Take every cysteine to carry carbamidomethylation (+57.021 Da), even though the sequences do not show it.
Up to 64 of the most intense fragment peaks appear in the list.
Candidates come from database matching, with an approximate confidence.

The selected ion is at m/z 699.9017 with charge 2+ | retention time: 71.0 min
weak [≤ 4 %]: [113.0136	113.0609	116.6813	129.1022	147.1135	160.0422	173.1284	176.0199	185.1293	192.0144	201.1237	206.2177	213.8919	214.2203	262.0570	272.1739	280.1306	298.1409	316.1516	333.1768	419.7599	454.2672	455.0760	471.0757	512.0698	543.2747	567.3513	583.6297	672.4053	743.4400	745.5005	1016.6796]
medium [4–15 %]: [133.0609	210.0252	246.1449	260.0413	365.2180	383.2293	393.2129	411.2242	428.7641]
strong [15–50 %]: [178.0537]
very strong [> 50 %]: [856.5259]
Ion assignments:
129.1022 → y1-H2O
147.1135 → y1
173.1284 → a2
201.1237 → b2
856.5259 → b8
Best hit: SILTQILSHTSAK
Reliability: 0.35
Precursor neutral mass: 1397.789 Da

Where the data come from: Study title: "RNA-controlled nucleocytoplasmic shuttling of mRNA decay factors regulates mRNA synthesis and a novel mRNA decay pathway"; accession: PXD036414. The specimen is from Saccharomyces cerevisiae. Sample conditions: treatment: anti-FLAG pull-down (bait Xrn1-FLAG); extract: SDS-PAGE in-gel tryptic digest. Digestion enzyme: trypsin. Setup: Q Exactive, HCD.